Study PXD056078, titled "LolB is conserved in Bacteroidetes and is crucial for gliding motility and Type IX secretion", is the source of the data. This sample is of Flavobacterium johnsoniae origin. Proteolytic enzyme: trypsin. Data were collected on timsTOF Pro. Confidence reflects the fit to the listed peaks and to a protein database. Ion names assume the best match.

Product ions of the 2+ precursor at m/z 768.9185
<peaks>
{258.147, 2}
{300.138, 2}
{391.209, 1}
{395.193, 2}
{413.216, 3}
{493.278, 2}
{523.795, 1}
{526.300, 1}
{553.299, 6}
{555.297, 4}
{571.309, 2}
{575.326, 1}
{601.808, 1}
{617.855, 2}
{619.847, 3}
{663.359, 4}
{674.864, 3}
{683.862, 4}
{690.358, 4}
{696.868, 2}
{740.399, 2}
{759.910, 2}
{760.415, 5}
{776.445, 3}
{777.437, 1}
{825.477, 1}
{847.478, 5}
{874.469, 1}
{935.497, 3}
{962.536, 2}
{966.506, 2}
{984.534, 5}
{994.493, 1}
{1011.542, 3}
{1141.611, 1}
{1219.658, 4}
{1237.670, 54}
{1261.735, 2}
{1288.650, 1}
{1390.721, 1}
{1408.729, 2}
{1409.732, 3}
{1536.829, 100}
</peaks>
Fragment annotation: 258.15 -> y2-H2O; 391.21 -> internal PGVH; 413.22 -> y3; 526.30 -> y4; 553.30 -> b6; 575.33 -> internal PGVHAI; 663.36 -> y5; 674.86 -> y12-H2O²⁺; 683.86 -> y12²⁺; 690.36 -> b7; 740.40 -> y13²⁺; 759.91 -> precursor-H2O²⁺; 760.42 -> precursor-NH3²⁺; 776.45 -> y6; 847.48 -> y7; 874.47 -> b9; 984.53 -> y8; 1011.54 -> b10; 1219.66 -> y11-H2O; 1237.67 -> y11; 1390.72 -> b13; 1536.83 -> precursor
Peptide call: GLEPGVHAIHIHEK [0.99]
Formula: C69H109N21O19
Explained intensity: 84%
Backbone bonds with an ion: 10 of 13
Precursor neutral mass: 1535.822 Da
Residues the ladder does not order: P4-V6, H12-E13